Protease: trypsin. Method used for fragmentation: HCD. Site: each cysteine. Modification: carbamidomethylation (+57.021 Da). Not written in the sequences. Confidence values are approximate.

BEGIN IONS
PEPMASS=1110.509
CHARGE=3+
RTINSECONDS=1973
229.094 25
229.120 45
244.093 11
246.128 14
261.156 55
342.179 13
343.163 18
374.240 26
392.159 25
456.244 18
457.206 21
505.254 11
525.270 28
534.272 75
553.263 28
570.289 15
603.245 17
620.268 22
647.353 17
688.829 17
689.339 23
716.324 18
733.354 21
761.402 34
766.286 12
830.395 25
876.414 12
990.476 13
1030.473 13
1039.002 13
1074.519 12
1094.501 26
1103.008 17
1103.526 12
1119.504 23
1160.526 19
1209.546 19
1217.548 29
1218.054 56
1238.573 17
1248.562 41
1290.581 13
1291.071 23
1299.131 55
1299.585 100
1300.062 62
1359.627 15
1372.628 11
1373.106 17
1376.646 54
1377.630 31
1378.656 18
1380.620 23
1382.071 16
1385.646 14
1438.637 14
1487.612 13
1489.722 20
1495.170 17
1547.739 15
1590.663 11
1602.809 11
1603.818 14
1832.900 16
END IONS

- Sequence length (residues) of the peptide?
  27 amino acid residues.

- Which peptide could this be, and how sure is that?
  IDINNYYNDQNMNDLIKEENDNICLNK (0.99)

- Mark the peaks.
  y2 261.16
y3 374.24
y4 534.27
y5 647.35
y6 761.40
y7 876.41
y8 990.48
y9 1119.50
y10 1248.56
y11 1376.65
y11^2 688.83
y12 1489.72
y13 1602.81
y17^2 1039.00
y18^2 1103.01
y19^2 1160.53
y20^2 1217.55
y22^2 1380.62
b2 229.12
b4 456.24
b5 570.29
b6 733.35
y11-NH3 1359.63
y17-NH3^2 1030.47
y18-NH3^2 1094.50
y21-NH3^2 1290.58
b5-NH3 553.26
b6-NH3 716.32
internal-NN 229.09
internal-DQ 244.09
internal-INN 342.18
internal-DIN 343.16
internal-NNY 392.16
internal-DINN 457.21
y20^2 isotope 1218.05
y13 isotope 1603.82

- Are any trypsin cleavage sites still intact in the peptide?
  The count is 1, after K17.

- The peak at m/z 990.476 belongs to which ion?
  Ion y8 is the peak at m/z 990.476: the last 8 residues (NDNICLNK), charge 1+.

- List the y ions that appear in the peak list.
  y2, y3, y4, y5, y6, y7, y8, y9, y10, y11, y12, y13, y17, y18, y19, y20 and y22.

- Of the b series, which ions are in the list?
  b2, b4, b5 and b6.